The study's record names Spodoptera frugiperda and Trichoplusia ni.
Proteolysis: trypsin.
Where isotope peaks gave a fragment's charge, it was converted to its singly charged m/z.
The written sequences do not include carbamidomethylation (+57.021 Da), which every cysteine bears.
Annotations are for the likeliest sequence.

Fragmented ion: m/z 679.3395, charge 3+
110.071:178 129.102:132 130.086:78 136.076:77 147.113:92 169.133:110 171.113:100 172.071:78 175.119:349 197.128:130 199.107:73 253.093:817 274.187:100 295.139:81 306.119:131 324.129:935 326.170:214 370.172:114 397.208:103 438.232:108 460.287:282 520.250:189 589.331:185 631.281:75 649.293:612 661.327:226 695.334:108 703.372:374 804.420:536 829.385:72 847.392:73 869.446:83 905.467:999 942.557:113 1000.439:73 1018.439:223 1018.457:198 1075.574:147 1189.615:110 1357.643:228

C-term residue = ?
The residue is arginine (R).

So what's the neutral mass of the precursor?
It is 2034.997 Da, since (m/z − 1.00728) × 3 gives that value.

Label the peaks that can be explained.
175.119 → y1+
274.187 → y2+
460.287 → y4+
589.331 → y5+
703.372 → y6+
804.420 → y7+
905.467 → y8+
1075.574 → y10+
1189.615 → y11+
253.093 → b2+
324.129 → b3+
520.250 → b5+
649.293 → b6+
847.392 → b8+
1018.457 → b10+
306.119 → b3-H2O+
631.281 → b6-H2O+
829.385 → b8-H2O+
1000.439 → b10-H2O+
169.133 → internal-PV-CO
171.113 → internal-GL
172.071 → internal-NG
197.128 → internal-PV
199.107 → internal-PT
326.170 → internal-PVE
370.172 → internal-PTNG
397.208 → internal-APVE
110.071 → imm(H)

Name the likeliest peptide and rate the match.
- DHAPVEPTNGLTTNESVVR, probability 0.99

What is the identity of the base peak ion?
m/z 905.467 = y8+; the last 8 residues (TTNESVVR), charge 1+.

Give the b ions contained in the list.
b2, b3, b5, b6, b8 and b10.

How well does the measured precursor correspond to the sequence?
Theory gives m/z 679.3396; the error is then -0.2 ppm.

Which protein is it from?
E2 NEDD8-conjugating enzyme (SFRICE_002086, A0A2H1VI57, Spodoptera frugiperda), residues 11 to 29.